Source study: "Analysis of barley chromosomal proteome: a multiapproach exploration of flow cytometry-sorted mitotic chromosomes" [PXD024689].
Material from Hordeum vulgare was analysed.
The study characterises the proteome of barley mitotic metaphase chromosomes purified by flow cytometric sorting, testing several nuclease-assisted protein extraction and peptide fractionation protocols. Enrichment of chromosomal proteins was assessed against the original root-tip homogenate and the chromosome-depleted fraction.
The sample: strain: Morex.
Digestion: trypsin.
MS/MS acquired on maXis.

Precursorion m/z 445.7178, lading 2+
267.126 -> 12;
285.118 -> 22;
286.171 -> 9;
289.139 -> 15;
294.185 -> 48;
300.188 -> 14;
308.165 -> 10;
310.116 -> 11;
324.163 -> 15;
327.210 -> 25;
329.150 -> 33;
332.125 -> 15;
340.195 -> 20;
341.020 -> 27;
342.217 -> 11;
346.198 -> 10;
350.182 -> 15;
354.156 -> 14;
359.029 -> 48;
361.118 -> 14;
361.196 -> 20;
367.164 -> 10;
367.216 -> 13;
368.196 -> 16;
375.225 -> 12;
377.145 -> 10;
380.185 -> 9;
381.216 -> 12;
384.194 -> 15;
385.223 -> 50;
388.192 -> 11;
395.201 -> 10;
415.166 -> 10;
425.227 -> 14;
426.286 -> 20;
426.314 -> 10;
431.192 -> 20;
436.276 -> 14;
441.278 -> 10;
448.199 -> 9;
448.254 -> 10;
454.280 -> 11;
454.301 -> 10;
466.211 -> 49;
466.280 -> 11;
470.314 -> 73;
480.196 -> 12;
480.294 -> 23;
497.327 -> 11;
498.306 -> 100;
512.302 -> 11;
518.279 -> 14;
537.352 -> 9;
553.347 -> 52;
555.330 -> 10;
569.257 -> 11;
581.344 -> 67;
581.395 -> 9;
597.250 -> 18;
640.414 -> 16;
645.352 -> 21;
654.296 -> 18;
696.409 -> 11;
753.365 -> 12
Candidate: HVGGDMFK, good, 90%
Modified residues: none
Formula: C39H59N11O11S
Calculated monoisotopic mass: 889.4116 Da
Mass error: +10.6 ppm
Share of listed intensity explained: 14%
Bond coverage: 4 of 7
Protein: Predicted protein (LOC123404537, F2DMH0)
Location: 250-257
Neutral mass: 889.421 Da
Marked peaks:
466.211,b(5)
294.185,y(2)
654.296,y(6)
597.250,b(6)
425.227,y(3)
753.365,y(7)
569.257,a(6)
448.199,b(5)-H2O